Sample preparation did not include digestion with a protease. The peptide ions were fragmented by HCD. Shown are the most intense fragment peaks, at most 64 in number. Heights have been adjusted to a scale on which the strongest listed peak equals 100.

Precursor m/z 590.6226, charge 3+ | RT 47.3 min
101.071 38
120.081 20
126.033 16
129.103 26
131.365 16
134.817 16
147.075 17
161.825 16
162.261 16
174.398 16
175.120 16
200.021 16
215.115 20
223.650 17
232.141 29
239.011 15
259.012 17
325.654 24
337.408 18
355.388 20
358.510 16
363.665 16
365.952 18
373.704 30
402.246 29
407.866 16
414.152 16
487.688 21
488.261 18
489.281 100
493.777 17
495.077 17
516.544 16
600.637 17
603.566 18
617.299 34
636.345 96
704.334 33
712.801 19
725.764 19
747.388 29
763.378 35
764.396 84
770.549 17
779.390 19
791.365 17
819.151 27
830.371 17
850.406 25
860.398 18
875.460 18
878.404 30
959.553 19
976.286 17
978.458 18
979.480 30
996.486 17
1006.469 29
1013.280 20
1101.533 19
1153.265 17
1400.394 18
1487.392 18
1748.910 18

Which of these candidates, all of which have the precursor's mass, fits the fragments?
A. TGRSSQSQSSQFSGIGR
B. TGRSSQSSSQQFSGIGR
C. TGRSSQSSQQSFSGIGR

B, that is, TGRSSQSSSQQFSGIGR. b and y ion matches: 9 for A, 12 for B and 9 for C.

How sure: confident, 99%
Identified fragments:
Imm-Q	101.071
Imm-F	120.081
y1	175.120
y2-NH3	215.115
y2	232.141
y7-H2O++	373.704
y4	402.246
y5	489.281
b6	617.299
y6	636.345
b7	704.334
y7-NH3	747.388
y7	764.396
b8	791.365
a9	850.406
b9-H2O	860.398
b9	878.404
a10	978.458
y9	979.480
b10	1006.469